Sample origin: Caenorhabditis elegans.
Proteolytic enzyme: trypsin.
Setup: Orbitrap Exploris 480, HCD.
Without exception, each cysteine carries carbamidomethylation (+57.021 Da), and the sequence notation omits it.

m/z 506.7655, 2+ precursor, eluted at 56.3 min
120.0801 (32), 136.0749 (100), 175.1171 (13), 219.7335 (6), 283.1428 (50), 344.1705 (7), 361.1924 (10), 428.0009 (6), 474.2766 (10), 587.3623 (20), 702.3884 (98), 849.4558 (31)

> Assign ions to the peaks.
y1 = 175.12, y2 = 361.19, y3 = 474.28, y4 = 587.36, y5 = 702.39, y6 = 849.46, y2-NH3 = 344.17, a2 = 283.14, imm. F = 120.08, imm. Y = 136.07

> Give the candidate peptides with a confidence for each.
YFDLLWR
Estimated confidence: very strong, 99%

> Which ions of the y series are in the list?
y1, y2, y3, y4, y5 and y6.

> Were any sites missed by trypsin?
None.

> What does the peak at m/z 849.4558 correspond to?
At m/z 849.4558 the ion is y6, which denotes the last 6 residues (FDLLWR), charge 1+.

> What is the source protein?
Nucleoporin_N domain-containing protein (npp-8, Q95Y15), residues 1018 to 1024.